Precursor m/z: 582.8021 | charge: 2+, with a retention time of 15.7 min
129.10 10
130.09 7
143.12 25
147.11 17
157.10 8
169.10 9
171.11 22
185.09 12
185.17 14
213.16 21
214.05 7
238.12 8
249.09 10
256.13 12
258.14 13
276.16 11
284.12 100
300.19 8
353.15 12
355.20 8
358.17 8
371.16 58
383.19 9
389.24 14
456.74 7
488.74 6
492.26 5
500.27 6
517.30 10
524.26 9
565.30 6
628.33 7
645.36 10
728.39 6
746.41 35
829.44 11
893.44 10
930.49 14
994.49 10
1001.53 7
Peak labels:
ion	m/z
y6	746.41
a2	143.12
b2	171.11
y1	147.11
y3	389.24
y8-CH4SO	930.49
y2-H2O	258.14
y7-CH4SO	829.44
y2	276.16
y7	893.44
y1-H2O	129.10
y5	645.36
y4	517.30
y8	994.49
y9-H2O++	524.26
internal TQQ	358.17
b4-CH4SO	355.20
y9-CH4SO	1001.53
y1-NH3	130.09
y5-NH3	628.33
y6-H2O	728.39
y4-NH3	500.27
y8-H2O++	488.74
Rank 1: VATM(ox)TQQLEK
How sure: very high
Source protein: Structural maintenance of chromosomes protein 1B (SMC1B, Q8NDV3); Protein's organism: Homo sapiens

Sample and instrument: The sample material stems from Homo sapiens. Conditions of this sample: clinical group: histologically normal; time: fetal; material: ovary; extract: basic reversed-phase peptide fractionation; method: basic reversed-phase fractionation, LTQ Orbitrap Elite; fraction: 13. Digested with trypsin. Ion dissociation was performed by HCD.